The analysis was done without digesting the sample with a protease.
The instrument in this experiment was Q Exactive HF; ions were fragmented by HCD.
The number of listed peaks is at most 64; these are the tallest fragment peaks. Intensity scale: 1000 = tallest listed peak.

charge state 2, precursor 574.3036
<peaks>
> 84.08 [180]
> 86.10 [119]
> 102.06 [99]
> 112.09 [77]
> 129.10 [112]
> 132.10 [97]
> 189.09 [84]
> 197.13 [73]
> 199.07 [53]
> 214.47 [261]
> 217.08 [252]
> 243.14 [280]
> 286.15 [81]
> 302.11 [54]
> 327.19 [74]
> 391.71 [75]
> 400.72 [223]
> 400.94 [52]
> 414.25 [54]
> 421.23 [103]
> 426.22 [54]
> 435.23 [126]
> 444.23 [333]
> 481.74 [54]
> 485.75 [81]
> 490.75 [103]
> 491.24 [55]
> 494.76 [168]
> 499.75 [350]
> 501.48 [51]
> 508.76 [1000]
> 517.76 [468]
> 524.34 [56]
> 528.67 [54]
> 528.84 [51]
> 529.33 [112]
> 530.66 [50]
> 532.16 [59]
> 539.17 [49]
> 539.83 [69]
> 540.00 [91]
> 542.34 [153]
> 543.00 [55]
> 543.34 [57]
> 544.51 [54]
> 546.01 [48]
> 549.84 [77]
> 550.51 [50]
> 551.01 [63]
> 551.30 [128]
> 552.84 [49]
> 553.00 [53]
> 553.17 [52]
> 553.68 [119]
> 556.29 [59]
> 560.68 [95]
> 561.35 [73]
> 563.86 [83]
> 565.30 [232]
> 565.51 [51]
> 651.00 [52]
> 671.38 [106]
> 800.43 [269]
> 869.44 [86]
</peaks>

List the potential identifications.
1. REKKEESEL, probability 0.99

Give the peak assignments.
y1 132.10
b2 286.15
b3 414.25
b4 542.34
b5 671.38
b6 800.43
b6++ 400.72
b7++ 444.23
b8++ 508.76
y2-H2O 243.14
b4-H2O 524.34
b5-H2O++ 327.19
b6-H2O++ 391.71
b7-H2O 869.44
b7-H2O++ 435.23
b8-H2O++ 499.75
precursor-H2O++ 565.30
int. ES-CO 189.09
int. ES-H2O 199.07
int. ES 217.08
imm K-NH3 84.08
imm L/I 86.10
imm E 102.06
imm R-NH3 112.09

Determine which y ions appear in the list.
y1.

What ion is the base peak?
The peak at m/z 508.76 is assigned to b8++, which represents the first 8 residues (REKKEESE), charge 2+.

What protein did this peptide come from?
Krueppel-like factor 6 (KLF6, Q99612), residues 71 to 79.